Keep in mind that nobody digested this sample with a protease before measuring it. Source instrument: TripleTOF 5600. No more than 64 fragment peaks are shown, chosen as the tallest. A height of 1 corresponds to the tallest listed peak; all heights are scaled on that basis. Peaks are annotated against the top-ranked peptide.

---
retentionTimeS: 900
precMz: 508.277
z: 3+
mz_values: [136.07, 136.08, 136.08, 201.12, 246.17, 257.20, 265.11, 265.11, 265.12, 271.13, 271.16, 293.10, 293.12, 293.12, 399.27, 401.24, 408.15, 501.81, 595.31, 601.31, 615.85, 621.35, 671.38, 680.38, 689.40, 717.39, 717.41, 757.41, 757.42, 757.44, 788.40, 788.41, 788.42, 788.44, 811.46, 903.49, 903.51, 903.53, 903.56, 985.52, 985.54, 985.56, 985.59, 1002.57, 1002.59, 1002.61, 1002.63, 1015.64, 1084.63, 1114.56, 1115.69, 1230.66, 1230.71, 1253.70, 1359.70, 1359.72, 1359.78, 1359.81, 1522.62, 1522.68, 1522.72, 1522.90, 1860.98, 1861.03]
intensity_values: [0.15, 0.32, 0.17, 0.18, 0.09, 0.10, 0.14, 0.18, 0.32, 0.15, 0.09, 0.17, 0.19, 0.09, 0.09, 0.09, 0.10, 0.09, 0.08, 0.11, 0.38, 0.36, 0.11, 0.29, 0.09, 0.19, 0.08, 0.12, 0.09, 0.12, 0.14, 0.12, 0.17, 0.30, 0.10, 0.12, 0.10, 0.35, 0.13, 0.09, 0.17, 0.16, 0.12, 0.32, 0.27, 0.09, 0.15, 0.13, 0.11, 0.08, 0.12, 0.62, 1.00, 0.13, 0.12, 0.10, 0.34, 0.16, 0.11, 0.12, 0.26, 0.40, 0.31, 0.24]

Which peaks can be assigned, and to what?
y6 = 689.40 | y8 = 903.53 | y9 = 1002.59 | y9 2+ = 501.81 | y10 = 1115.69 | y11 = 1230.71 | y11 2+ = 615.85 | y12 = 1359.78 | y12 2+ = 680.38 | b2 = 293.12 | b3 = 408.15 | y6-H2O = 671.38 | y9-NH3 = 985.56 | b12-NH3 = 1359.70 | a2 = 265.12 | imm Y = 136.08

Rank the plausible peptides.
YEDIVTLRTGEVK (prob. 0.99)

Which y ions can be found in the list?
y6, y8, y9, y10, y11 and y12.